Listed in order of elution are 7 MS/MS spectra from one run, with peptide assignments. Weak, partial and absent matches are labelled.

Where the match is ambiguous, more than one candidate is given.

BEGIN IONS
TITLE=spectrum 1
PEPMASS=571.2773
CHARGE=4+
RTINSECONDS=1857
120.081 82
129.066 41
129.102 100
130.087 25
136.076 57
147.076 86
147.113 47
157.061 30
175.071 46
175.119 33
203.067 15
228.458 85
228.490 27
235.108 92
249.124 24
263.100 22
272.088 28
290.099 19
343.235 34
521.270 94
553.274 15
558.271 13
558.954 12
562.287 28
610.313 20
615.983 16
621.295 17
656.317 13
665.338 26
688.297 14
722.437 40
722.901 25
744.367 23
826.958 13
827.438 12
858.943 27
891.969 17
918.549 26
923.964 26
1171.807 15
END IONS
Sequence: SSDFEDSAHLM[+15.9949]QPVHNKPVK
Estimated confidence: 0.90
PTMs: oxidation on M11
Formula: C98H152N28O33S
Theoretical neutral mass: 2281.0797 Da
Order taken from the database: D6-Q12, P13-V14, H15-K17, P18-V19
Explained peaks: 120.081 [immonium F], 129.102 [y1-H2O], 130.087 [y1-NH3], 147.076 [a2], 147.113 [y1], 157.061 [b2-H2O], 175.071 [b2], 272.088 [b3-H2O], 290.099 [b3], 343.235 [y3], 615.983 [y16+++], 722.437 [y6], 858.943 [y15++], 918.549 [y8]

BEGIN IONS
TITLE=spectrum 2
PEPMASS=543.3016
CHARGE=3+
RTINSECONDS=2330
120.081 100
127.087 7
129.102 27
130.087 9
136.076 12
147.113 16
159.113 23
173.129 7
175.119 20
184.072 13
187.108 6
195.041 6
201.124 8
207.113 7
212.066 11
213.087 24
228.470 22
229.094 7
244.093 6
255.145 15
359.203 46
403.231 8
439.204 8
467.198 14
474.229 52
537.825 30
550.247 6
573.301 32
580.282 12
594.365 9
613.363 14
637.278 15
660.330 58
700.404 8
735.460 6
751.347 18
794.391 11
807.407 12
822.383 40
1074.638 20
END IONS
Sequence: NNPDIPELHRPVVK
Estimated confidence: 0.90
PTMs: none
Formula: C72H118N22O21
Theoretical neutral mass: 1626.8842 Da
Order taken from the database: P3-D4, P6-L8, H9-P11
Explained peaks: 129.102 [y1-H2O], 130.087 [y1-NH3], 147.113 [y1], 173.129 [y3++], 212.066 [b2-NH3], 229.094 [b2], 537.825 [y9++], 594.365 [y10++], 700.404 [y12++], 735.460 [y6], 1074.638 [y9]

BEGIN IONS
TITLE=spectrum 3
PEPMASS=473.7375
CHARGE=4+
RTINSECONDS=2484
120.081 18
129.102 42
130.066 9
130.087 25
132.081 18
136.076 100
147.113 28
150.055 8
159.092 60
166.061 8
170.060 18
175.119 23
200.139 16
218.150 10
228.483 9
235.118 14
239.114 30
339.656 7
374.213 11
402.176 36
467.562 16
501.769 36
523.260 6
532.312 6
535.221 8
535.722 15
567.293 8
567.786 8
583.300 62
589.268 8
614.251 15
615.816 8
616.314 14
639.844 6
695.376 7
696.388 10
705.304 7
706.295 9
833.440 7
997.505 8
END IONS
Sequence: THYPDIYTREELAQR
Estimated confidence: 0.99
PTMs: none
Formula: C83H126N24O27
Theoretical neutral mass: 1890.9224 Da
Order taken from the database: T1-H2, P4-D5, T8-L12, A13-Q14
Explained peaks: 136.076 [immonium Y], 175.119 [y1], 239.114 [b2], 374.213 [y3], 402.176 [b3], 501.769 [y8++], 583.300 [y9++], 614.251 [b5], 639.844 [y10++]

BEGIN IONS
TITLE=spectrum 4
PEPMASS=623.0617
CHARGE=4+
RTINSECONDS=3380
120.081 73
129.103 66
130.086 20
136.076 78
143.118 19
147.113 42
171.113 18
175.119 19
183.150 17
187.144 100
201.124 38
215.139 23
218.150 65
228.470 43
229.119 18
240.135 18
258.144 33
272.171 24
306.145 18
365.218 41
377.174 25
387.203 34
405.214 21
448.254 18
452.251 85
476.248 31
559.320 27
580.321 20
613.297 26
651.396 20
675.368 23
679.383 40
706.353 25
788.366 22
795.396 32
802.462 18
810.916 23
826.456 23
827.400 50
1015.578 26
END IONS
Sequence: LEQFRVAHEDPMYDIIRDNK
Estimated confidence: 0.60
Explained peaks: 120.081 [immonium F], 129.103 [y1-H2O], 130.086 [y1-NH3], 136.076 [immonium Y], 147.113 [y1], 215.139 [a2], 613.297 [b10++], 826.456 [b7-H2O]

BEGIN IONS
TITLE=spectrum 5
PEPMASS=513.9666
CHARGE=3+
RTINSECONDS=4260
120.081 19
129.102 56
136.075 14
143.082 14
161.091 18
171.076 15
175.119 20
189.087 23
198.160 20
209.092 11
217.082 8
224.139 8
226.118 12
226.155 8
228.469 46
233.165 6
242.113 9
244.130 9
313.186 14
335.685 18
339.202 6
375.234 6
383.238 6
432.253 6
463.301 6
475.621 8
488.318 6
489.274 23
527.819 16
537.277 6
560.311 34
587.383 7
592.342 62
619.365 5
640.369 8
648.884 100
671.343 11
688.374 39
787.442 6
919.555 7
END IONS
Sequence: DKLEEILRGLTPR
Estimated confidence: 0.90
PTMs: none
Formula: C67H118N20O21
Theoretical neutral mass: 1538.8780 Da
Order taken from the database: I6-P12
Explained peaks: 175.119 [y1], 226.118 [b2-H2O], 244.130 [b2], 339.202 [b3-H2O], 463.301 [y8++], 475.621 [y12+++], 527.819 [y9++], 592.342 [y10++], 640.369 [y11-NH3++], 648.884 [y11++]

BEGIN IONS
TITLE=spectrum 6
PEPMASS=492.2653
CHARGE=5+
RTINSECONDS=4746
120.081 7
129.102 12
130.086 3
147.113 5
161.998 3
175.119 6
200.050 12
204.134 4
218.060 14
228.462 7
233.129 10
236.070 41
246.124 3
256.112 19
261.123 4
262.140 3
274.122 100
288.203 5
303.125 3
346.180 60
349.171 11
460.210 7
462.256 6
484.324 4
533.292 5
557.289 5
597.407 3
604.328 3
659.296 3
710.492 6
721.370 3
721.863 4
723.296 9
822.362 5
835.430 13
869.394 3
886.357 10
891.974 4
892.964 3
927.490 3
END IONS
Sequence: VKDLESLFHRSEVELAAALSDK
Estimated confidence: 0.90
PTMs: none
Formula: C108H177N29O36
Theoretical neutral mass: 2456.2911 Da
Order taken from the database: V1-E12, V13-E14
Explained peaks: 120.081 [immonium F], 129.102 [y1-H2O], 130.086 [y1-NH3], 147.113 [y1], 262.140 [y2], 349.171 [y3], 462.256 [y4], 533.292 [y5], 557.289 [b14+++], 604.328 [y6], 721.370 [b12++], 835.430 [b14++], 891.974 [b15++], 927.490 [b16++]

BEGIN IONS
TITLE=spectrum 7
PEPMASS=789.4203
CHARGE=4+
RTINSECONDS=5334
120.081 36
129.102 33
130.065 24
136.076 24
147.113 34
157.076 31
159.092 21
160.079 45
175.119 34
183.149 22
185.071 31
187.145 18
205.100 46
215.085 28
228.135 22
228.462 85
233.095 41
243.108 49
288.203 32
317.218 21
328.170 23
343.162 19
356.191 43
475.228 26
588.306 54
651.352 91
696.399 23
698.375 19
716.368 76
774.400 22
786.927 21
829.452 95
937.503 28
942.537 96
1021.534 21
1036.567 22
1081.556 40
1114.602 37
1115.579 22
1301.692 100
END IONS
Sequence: MTLADIERIAPLEEGTLPFNLAEAQRQK
Estimated confidence: 0.60
Explained peaks: 120.081 [immonium F], 129.102 [y1-H2O], 147.113 [y1], 205.100 [a2], 215.085 [b2-H2O], 233.095 [b2], 328.170 [b3-H2O], 651.352 [y11++], 786.927 [y14++], 1301.692 [y11]
Probably co-isolated: NQILNLTTDNANILLQIDNAR, 3+, precursor 789.76. Ions: 175.119 [y1], 243.108 [b2], 356.191 [b3], 475.228 [y4], 588.306 [y5], 696.399 [b6], 716.368 [y6], 829.452 [y7], 942.537 [y8]

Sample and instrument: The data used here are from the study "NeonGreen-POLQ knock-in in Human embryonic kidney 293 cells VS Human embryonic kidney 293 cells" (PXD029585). Origin (species): Homo sapiens. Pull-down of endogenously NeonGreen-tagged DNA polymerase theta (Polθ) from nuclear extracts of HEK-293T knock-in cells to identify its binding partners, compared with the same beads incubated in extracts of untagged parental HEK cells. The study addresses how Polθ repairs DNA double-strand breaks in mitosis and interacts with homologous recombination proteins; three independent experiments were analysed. The sample: strain: HEK-293T; material: nuclear extract; extract: mNeonGreen-Trap immunoprecipitation. Digest: trypsin. Fragmentation was carried out by HCD, with Orbitrap Exploris 480 as the instrument.